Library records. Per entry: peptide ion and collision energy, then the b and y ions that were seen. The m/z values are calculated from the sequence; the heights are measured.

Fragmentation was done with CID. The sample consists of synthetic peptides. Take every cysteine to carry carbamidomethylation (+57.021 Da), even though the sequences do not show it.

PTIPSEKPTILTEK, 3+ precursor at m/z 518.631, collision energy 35
(147.113 1) "y1"
(189.105 1) "y3++"
(199.108 10) "b2"
(276.155 1) "y2"
(302.189 1) "y5++"
(312.192 7) "b3"
(352.713 1) "y6++"
(377.203 3) "y3"
(377.211 3) "b7++"
(401.239 19) "y7++"
(409.245 2) "b4"
(425.737 1) "b8++"
(465.287 5) "y8++"
(476.261 1) "b9++"
(490.287 11) "y4"
(496.277 2) "b5"
(529.808 1) "y9++"
(532.803 1) "b10++"
(573.324 6) "y10++"
(589.345 3) "b11++"
(603.371 5) "y5"
(621.851 100) "y11++"
(625.319 9) "b6"
(639.869 4) "b12++"
(678.393 33) "y12++"
(704.390 5) "b13++"
(704.419 5) "y6"
(728.917 30) "y13++"
(753.414 6) "b7"
(801.472 35) "y7"
(850.467 1) "b8"
(929.567 2) "y8"
(951.515 1) "b9"
(1058.609 1) "y9"
(1064.599 1) "b10"
(1145.641 1) "y10"
(1177.683 1) "b11"
(1242.694 1) "y11"
(1278.730 1) "b12"

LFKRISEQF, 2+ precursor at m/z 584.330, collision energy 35
(166.086 2) "y1"
(261.160 13) "b2"
(294.145 11) "y2"
(373.240 2) "b6++"
(389.255 2) "b3"
(390.206 1) "y6++"
(423.187 5) "y3"
(437.761 9) "b7++"
(454.253 42) "y7++"
(501.790 100) "b8++"
(510.219 21) "y4"
(527.788 32) "y8++"
(545.356 22) "b4"
(623.304 4) "y5"
(658.440 24) "b5"
(745.472 18) "b6"
(779.405 26) "y6"
(874.515 50) "b7"
(907.500 37) "y7"
(1002.573 9) "b8"
(1054.568 4) "y8"

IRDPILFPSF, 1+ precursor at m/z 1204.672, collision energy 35
(350.171 11) "y3"
(385.219 93) "b3"
(482.272 3) "b4"
(497.239 30) "y4"
(595.356 21) "b5"
(610.324 3) "y5"
(708.440 59) "b6"
(723.408 8) "y6"
(820.460 23) "y7"
(855.509 100) "b7"
(935.487 5) "y8"
(952.561 6) "b8"
(1039.594 81) "b9"
(1091.588 9) "y9"

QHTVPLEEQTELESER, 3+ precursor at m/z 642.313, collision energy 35
(260.622 1) "y4++"
(266.125 1) "b2"
(282.150 1) "b5++"
(304.162 9) "y2"
(317.164 1) "y5++"
(367.172 1) "b3"
(381.685 2) "y6++"
(391.194 58) "y3"
(403.214 9) "b7++"
(432.209 11) "y7++"
(466.241 17) "b4"
(467.735 15) "b8++"
(496.238 13) "y8++"
(520.236 62) "y4"
(531.764 41) "b9++"
(560.759 19) "y9++"
(563.294 1) "b5"
(582.288 62) "b10++"
(625.281 44) "y10++"
(633.320 100) "y5"
(646.810 7) "b11++"
(676.378 8) "b6"
(681.823 4) "y11++"
(703.352 74) "b12++"
(730.349 32) "y12++"
(762.363 54) "y6"
(767.873 96) "b13++"
(779.883 1) "y13++"
(805.420 22) "b7"
(811.389 26) "b14++"
(863.411 51) "y7"
(875.910 21) "b15++"
(934.463 10) "b8"
(991.469 10) "y8"
(1062.521 9) "b9"
(1120.512 3) "y9"
(1163.569 1) "b10"
(1249.554 1) "y10"
(1292.612 1) "b11"

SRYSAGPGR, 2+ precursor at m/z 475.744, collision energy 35
(175.119 16) "y1"
(193.611 1) "y4++"
(229.130 2) "y5++"
(232.140 2) "y2"
(244.140 21) "b2"
(283.140 1) "b5++"
(311.651 2) "b6++"
(329.193 12) "y3"
(354.177 3) "y7++"
(360.177 3) "b7++"
(386.215 35) "y4"
(388.688 4) "b8++"
(407.204 8) "b3"
(432.228 14) "y8++"
(457.252 38) "y5"
(494.236 8) "b4"
(544.284 52) "y6"
(565.273 26) "b5"
(622.294 54) "b6"
(707.347 100) "y7"
(719.347 2) "b7"
(776.369 38) "b8"

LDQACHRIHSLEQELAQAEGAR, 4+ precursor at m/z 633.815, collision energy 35
(216.614 1) "y4++"
(229.118 1) "b2"
(246.156 1) "y2"
(252.132 1) "y5++"
(294.473 1) "b7+++"
(303.178 16) "y3"
(316.162 6) "y6++"
(332.168 1) "b8+++"
(351.680 6) "y7++"
(357.177 1) "b3"
(363.155 1) "b6++"
(408.222 4) "y8++"
(428.214 1) "b4"
(432.220 35) "y4"
(441.206 1) "b7++"
(444.559 1) "b11+++"
(487.574 1) "b12+++"
(503.257 42) "y5"
(513.590 1) "y14+++"
(530.260 5) "b13+++"
(536.773 1) "y10++"
(551.285 1) "y15+++"
(566.277 1) "b9++"
(573.274 45) "b14+++"
(588.245 1) "b5"
(603.318 2) "y16+++"
(609.793 1) "b10++"
(666.336 3) "b11++"
(677.334 88) "b17+++"
(701.013 100) "b18+++"
(701.352 100) "y13++"
(702.348 30) "y18+++"
(702.353 30) "y7"
(725.304 1) "b6"
(726.027 1) "y19+++"
(730.857 4) "b12++"
(744.027 39) "b19+++"
(768.714 1) "y20+++"
(786.713 12) "b21+++"
(794.886 7) "b13++"
(807.056 2) "y21+++"
(815.437 3) "y8"
(826.424 1) "y15++"
(859.407 74) "b14++"
(881.405 1) "b7"
(904.474 1) "y16++"
(915.949 43) "b15++"
(944.480 1) "y9"
(951.468 29) "b16++"
(994.489 1) "b8"
(1015.497 8) "b17++"
(1051.016 1) "b18++"
(1053.019 1) "y18++"
(1088.537 1) "y19++"
(1131.548 1) "b9"
(1144.048 1) "b20++"
(1152.567 1) "y20++"
(1179.566 1) "b21++"
(1201.581 1) "y11"
(1401.697 1) "y13"

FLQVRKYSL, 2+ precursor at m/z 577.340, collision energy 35
(219.134 9) "y2"
(261.160 21) "b2"
(322.698 1) "b5++"
(382.197 13) "y3"
(383.235 2) "y6++"
(386.745 2) "b6++"
(389.218 16) "b3"
(447.264 59) "y7++"
(468.277 100) "b7++"
(488.287 8) "b4"
(503.806 47) "y8++"
(510.292 14) "y4"
(511.793 61) "b8++"
(644.388 14) "b5"
(666.393 29) "y5"
(765.462 45) "y6"
(772.483 43) "b6"
(893.520 65) "y7"
(935.546 17) "b7"
(1006.604 2) "y8"
(1022.578 1) "b8"

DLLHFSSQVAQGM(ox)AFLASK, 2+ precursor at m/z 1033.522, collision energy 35
(305.182 4) "y3"
(342.202 1) "b3"
(418.266 17) "y4"
(479.261 31) "b4"
(514.264 3) "b9++"
(565.334 14) "y5"
(626.330 41) "b5"
(636.372 12) "y6"
(677.345 2) "y13++"
(713.362 11) "b6"
(715.840 2) "b13++"
(783.407 4) "y7"
(794.395 4) "y15++"
(800.394 15) "b7"
(824.893 7) "b15++"
(840.428 27) "y8"
(862.925 100) "y16++"
(916.954 12) "b17++"
(919.467 13) "y17++"
(928.452 43) "b8"
(960.470 9) "b18++"
(968.487 34) "y9"
(976.009 48) "y18++"
(1027.521 8) "b9"
(1039.524 9) "y10"
(1098.558 30) "b10"
(1138.593 27) "y11"
(1226.616 38) "b11"
(1266.651 21) "y12"
(1283.638 10) "b12"
(1353.683 22) "y13"
(1430.673 17) "b13"
(1440.715 70) "y14"
(1501.710 12) "b14"
(1587.784 33) "y15"
(1648.779 15) "b15"
(1832.900 14) "b17"
(1919.932 5) "b18"

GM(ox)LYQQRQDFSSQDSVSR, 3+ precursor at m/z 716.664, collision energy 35
(205.064 2) "b2"
(262.151 6) "y2"
(282.143 1) "y5++"
(318.148 10) "b3"
(346.172 2) "y6++"
(361.219 5) "y3"
(389.688 2) "y7++"
(433.204 2) "y8++"
(447.219 2) "b7++"
(448.251 15) "y4"
(481.212 7) "b4"
(506.738 4) "y9++"
(511.248 4) "b8++"
(563.278 27) "y5"
(564.252 8) "y10++"
(568.761 13) "b9++"
(609.270 6) "b5"
(628.281 15) "y11++"
(642.296 23) "b10++"
(685.812 13) "b11++"
(691.337 20) "y6"
(706.332 24) "y12++"
(729.328 5) "b12++"
(737.329 4) "b6"
(770.361 31) "y13++"
(778.369 37) "y7"
(793.357 16) "b13++"
(834.390 54) "y14++"
(850.870 9) "b14++"
(865.401 57) "y8"
(893.430 5) "b7"
(894.386 7) "b15++"
(915.922 88) "y15++"
(943.921 9) "b16++"
(972.464 100) "y16++"
(987.437 4) "b17++"
(1012.469 20) "y9"
(1021.488 2) "b8"
(1045.982 1) "y17++"
(1127.496 8) "y10"
(1136.515 4) "b9"
(1255.555 2) "y11"
(1283.584 3) "b10"
(1370.616 1) "b11"
(1411.656 1) "y12"
(1457.648 1) "b12"
(1787.765 1) "b15"

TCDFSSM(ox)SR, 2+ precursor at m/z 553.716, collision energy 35
(175.119 1) "y1"
(262.086 33) "b2"
(262.151 33) "y2"
(292.129 1) "y5++"
(365.663 1) "y6++"
(377.113 22) "b3"
(409.186 5) "y3"
(423.177 1) "y7++"
(496.218 27) "y4"
(503.192 14) "y8++"
(524.181 15) "b4"
(583.250 38) "y5"
(611.213 4) "b5"
(698.245 1) "b6"
(730.319 32) "y6"
(845.280 100) "b7"
(845.346 100) "y7"
(932.312 1) "b8"
(1005.376 1) "y8"

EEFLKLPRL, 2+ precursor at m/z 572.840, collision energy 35
(259.092 12) "b2"
(288.203 1) "y2"
(313.721 7) "y5++"
(324.174 1) "b5++"
(370.263 4) "y6++"
(385.256 62) "y3"
(406.161 24) "b3"
(429.242 1) "b7++"
(443.797 73) "y7++"
(498.340 100) "y4"
(507.293 42) "b8++"
(508.319 28) "y8++"
(519.245 8) "b4"
(626.435 77) "y5"
(647.340 4) "b5"
(739.519 26) "y6"
(760.424 14) "b6"
(857.477 1) "b7"
(886.587 13) "y7"
(1013.578 1) "b8"
(1015.630 1) "y8"

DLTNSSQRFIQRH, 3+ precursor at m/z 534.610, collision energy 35
(156.077 4) "y1"
(220.622 1) "y3++"
(229.118 10) "b2"
(277.164 1) "y4++"
(312.178 3) "y2"
(330.166 4) "b3"
(350.698 1) "y5++"
(428.749 4) "y6++"
(440.236 8) "y3"
(444.209 1) "b4"
(451.720 2) "b8++"
(492.778 4) "y7++"
(525.254 3) "b9++"
(531.241 1) "b5"
(553.320 3) "y4"
(579.810 23) "y9++"
(581.796 2) "b10++"
(636.831 33) "y10++"
(645.826 1) "b11++"
(687.355 100) "y11++"
(700.389 1) "y5"
(723.876 9) "b12++"
(743.897 1) "y12++"
(746.332 1) "b7"
(856.490 1) "y6"
(902.433 1) "b8"
(1049.501 1) "b9"
(1162.585 1) "b10"